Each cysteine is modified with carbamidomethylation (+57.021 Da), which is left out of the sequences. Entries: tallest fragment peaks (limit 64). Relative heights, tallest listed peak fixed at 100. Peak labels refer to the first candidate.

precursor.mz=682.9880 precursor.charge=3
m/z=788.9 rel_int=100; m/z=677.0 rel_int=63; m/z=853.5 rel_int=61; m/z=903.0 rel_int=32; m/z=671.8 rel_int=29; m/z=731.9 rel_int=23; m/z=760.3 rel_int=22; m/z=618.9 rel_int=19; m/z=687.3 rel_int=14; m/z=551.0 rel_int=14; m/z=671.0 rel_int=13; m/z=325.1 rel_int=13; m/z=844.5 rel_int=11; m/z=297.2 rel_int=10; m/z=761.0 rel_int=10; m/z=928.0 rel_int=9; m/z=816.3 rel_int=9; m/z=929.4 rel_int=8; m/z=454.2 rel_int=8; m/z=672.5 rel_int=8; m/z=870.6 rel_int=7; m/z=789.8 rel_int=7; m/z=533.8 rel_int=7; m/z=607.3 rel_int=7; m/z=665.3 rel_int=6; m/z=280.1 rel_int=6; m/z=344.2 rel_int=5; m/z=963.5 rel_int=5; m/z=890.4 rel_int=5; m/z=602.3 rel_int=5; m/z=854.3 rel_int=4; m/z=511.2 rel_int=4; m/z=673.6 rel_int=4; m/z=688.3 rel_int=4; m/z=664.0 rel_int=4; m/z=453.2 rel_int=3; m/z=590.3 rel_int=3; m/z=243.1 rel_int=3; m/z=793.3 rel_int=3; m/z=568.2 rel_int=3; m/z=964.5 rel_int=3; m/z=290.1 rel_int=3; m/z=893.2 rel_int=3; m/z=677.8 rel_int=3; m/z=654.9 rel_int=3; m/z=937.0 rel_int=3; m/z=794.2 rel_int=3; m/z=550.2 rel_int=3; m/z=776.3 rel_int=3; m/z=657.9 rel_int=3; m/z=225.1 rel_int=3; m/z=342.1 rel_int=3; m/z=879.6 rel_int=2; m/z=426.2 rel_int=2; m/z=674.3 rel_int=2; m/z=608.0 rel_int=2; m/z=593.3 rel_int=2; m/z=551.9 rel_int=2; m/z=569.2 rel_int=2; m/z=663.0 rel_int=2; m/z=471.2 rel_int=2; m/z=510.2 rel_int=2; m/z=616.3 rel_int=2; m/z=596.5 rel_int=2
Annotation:
ion	m/z
b2-H2O	225.1
b2	243.1
y2	290.1
b3-NH3	325.1
b3	342.1
b4-H2O	453.2
b4-NH3	454.2
b4	471.2
b5-NH3	511.2
y9^2	533.8
b11-H2O^2	551.0
b6-NH3	568.2
y11^2	618.9
b7-NH3	665.3
b13-H2O^2	671.8
precursor-H2O^3	677.0
y6	687.3
y6 isotope	688.3
y13^2	731.9
y14^2	760.3
y15^2	788.9
b8-H2O	793.3
y7	816.3
y16-H2O^2	844.5
y16^2	853.5
b17^2	879.6
y17^2	903.0
b18-H2O^2	928.0
y8	929.4
b18^2	937.0
Leading candidate: QNVEGGPEGLHLEPGNEDR
Match confidence: 0.99
Elemental formula: C84H131N27O33; Precursor error: +0.9 ppm; Share of listed intensity explained: 77%; Backbone bonds with an ion: 12 of 18; Residues whose order the peaks leave open: Q1-N2, P7-E8, G9-L10, P14-E17

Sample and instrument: Fragmentation: CID; instrument: Orbitrap Fusion ETD. Fragment masses are of low resolution, good to about 0.5 m/z. No biological sample was used; the peptides were synthesised.